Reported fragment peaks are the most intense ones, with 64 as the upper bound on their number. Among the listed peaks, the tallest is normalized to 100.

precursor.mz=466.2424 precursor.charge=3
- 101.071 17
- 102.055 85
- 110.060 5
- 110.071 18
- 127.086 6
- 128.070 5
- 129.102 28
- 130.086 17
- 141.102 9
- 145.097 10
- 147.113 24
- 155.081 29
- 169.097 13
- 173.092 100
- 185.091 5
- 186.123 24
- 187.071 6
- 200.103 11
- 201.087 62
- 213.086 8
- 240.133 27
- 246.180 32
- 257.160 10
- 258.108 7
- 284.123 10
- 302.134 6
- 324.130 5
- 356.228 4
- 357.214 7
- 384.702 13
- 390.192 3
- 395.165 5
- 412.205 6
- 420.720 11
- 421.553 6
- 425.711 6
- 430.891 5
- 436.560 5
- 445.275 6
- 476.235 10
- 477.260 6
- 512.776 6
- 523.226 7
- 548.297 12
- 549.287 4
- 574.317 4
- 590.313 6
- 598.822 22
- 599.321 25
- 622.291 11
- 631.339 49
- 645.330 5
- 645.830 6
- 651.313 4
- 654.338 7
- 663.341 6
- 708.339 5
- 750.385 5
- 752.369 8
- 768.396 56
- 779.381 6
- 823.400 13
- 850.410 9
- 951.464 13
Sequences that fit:
1) AETAAK(+57.02)HGEAQVK (good, 90%)
Elemental formula: C58H97N19O21; Monoisotopic mass: 1395.7106 Da; Bond coverage: 11 of 12; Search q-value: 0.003; Observed mass: 1395.705 Da; Order not fixed by the main ion series: A10-Q11
Peaks accounted for:
- 101.071 17 imm Q
- 102.055 85 imm E
- 110.060 5 unassigned
- 110.071 18 imm H
- 127.086 6 unassigned
- 128.070 5 unassigned
- 129.102 28 y1-H2O
- 130.086 17 y1-NH3
- 141.102 9 unassigned
- 145.097 10 unassigned
- 147.113 24 y1
- 155.081 29 unassigned
- 169.097 13 unassigned
- 173.092 100 a2
- 185.091 5 unassigned
- 186.123 24 unassigned
- 187.071 6 internal GE
- 200.103 11 internal AQ
- 201.087 62 b2
- 213.086 8 unassigned
- 240.133 27 unassigned
- 246.180 32 y2
- 257.160 10 internal AK(+57.02)
- 258.108 7 internal GEA
- 284.123 10 b3-H2O
- 302.134 6 b3
- 324.130 5 internal HGE
- 356.228 4 y3-H2O
- 357.214 7 y3-NH3
- 384.702 13 y7++
- 390.192 3 unassigned
- 395.165 5 internal HGEA
- 412.205 6 b8++
- 420.720 11 unassigned
- 421.553 6 unassigned
- 425.711 6 unassigned
- 430.891 5 unassigned
- 436.560 5 unassigned
- 445.275 6 y4
- 476.235 10 unassigned
- 477.260 6 y8++
- 512.776 6 y9++
- 523.226 7 unassigned
- 548.297 12 y10++
- 549.287 4 unassigned
- 574.317 4 y5
- 590.313 6 y11-NH3++
- 598.822 22 y11++
- 599.321 25 y11++ isotope
- 622.291 11 unassigned
- 631.339 49 y6
- 645.330 5 unassigned
- 645.830 6 unassigned
- 651.313 4 unassigned
- 654.338 7 y12-H2O++
- 663.341 6 y12++
- 708.339 5 unassigned
- 750.385 5 y7-H2O
- 752.369 8 unassigned
- 768.396 56 y7
- 779.381 6 unassigned
- 823.400 13 b8
- 850.410 9 unassigned
- 951.464 13 unassigned

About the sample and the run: Organism of origin: Homo sapiens. Conditions of this sample: strain: A549; material: cells; extract: PGAM1 immunoprecipitate, in-gel digest. The digesting enzyme was trypsin. Fragmentation was carried out by HCD, with Q Exactive HF as the instrument.